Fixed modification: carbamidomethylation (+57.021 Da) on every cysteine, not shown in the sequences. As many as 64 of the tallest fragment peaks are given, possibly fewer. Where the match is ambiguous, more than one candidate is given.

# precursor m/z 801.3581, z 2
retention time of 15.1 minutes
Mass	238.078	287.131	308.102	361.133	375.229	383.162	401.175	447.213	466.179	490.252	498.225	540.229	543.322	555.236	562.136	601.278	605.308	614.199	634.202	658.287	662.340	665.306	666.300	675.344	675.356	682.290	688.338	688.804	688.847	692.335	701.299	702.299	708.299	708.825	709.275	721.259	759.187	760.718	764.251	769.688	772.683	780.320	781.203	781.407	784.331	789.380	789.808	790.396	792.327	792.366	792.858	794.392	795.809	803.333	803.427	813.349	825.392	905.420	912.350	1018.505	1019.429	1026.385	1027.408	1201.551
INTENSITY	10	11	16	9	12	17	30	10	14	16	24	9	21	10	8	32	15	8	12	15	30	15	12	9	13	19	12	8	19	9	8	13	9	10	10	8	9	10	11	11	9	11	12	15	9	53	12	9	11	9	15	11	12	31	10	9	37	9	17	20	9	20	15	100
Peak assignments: 375.229 y3, 490.252 y4, 692.335 y6, 789.380 y7, 1201.551 y11, 601.278 y11^2, 665.306 y12^2, 708.825 y13^2, 401.175 b4, 498.225 b5, 813.349 b8, 383.162 b4-H2O, 792.366 precursor-H2O^2, 792.858 precursor-NH3^2, 287.131 int ASQ
Match: NASQPSNNPAMDSLR, high
Modified residues: none
Formula: C63H104N22O25S
Monoisotopic mass: 1600.7264 Da
Precursor error: -15.4 ppm
Bond coverage: 8 of 14
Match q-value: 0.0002
Measured neutral mass: 1600.702 Da

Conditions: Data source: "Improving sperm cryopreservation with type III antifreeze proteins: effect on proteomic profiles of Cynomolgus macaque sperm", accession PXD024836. Peptides were produced with trypsin as the protease. The mass spectrometer used for acquisition was timsTOF Pro.